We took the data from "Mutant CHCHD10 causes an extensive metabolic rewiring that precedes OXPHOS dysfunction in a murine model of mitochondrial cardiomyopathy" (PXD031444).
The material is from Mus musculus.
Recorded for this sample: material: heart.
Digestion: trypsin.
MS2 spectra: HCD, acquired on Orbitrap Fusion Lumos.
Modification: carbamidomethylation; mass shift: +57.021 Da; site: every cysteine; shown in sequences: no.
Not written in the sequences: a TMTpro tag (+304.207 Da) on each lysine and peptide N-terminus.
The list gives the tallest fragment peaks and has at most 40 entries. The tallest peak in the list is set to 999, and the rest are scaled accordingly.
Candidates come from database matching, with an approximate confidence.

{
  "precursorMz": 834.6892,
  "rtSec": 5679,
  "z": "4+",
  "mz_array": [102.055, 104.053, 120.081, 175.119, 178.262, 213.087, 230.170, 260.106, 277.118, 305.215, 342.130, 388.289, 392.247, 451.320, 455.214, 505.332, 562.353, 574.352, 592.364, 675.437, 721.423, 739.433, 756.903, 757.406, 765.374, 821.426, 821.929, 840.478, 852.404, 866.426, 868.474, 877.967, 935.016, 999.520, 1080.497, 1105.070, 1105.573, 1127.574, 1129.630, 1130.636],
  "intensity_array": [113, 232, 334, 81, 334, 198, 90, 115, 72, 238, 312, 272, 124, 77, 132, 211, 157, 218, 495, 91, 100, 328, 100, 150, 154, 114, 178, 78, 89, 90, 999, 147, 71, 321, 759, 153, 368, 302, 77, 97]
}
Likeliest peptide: SLSFEMQPDELLEKPMSPMQYAR [0.90]
Monoisotopic mass: 3334.6897 Da
Explained intensity: 88%
Bond coverage: 14 of 22
Neutral mass: 3334.728 Da
Order not shown by the fragments: P8-L11, P15-M16, P18-A22
Peak labels: 175.119 y1, 765.374 y6, 852.404 y7, 1080.497 y9, 756.903 y10^2+, 821.426 y11^2+, 877.967 y12^2+, 1105.070 y16^2+, 866.426 y19^3+, 392.247 b1, 505.332 b2, 592.364 b3, 739.433 b4, 868.474 b5, 999.520 b6, 1127.574 b7, 574.352 b3-18, 721.423 b4-18, 840.478 a5, 213.087 internal PD, 260.106 internal MQ, 277.118 internal FE, 342.130 internal PDE, 455.214 internal PDEL, 562.353 internal EK, 675.437 internal LEK, 102.055 E immonium, 104.053 M immonium, 120.081 F immonium, 305.215 tag ion, 757.406 y10^2+ M+1, 821.929 y11^2+ M+1, 1105.573 y16^2+ M+1